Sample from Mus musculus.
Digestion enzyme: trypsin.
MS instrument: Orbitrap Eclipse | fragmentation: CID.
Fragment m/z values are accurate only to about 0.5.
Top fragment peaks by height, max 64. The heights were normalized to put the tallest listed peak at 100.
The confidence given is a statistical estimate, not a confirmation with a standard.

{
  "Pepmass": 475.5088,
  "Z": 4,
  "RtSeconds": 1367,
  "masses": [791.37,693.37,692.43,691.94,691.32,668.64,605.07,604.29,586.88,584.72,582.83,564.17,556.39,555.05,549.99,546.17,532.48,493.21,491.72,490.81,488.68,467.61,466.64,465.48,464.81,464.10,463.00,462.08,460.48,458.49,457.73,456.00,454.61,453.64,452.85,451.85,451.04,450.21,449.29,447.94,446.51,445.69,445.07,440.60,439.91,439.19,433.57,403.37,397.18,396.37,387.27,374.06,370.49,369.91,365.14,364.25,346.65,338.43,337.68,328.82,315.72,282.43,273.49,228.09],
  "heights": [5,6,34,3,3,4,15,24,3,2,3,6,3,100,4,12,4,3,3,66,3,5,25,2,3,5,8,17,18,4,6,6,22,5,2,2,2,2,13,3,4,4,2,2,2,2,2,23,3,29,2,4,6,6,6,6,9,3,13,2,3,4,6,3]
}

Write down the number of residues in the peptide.
15 residues in total.

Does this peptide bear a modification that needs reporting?
Yes, it has a TMTpro tag on the N-terminus.

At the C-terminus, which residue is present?
Arginine [R].

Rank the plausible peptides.
[TMTpro]-GTTQVQGGTAEHRPR (confidence 0.99)

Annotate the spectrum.
346.65 = b4++, 396.37 = b5++, 403.37 = y11+++, 462.08 = y8++, 490.81 = y9++, 546.17 = b3-H2O or y10-NH3++, 555.05 = y10++, 564.17 = b3, 604.29 = y11++, 692.43 = b4, 693.37 = b4 isotope, 791.37 = b5

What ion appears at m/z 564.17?
At m/z 564.17 the ion is b3, which denotes the first 3 residues (GTT), charge 1+.

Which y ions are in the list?
y8, y9, y10 and y11.

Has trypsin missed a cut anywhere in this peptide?
None present.

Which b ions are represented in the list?
b3, b4 and b5.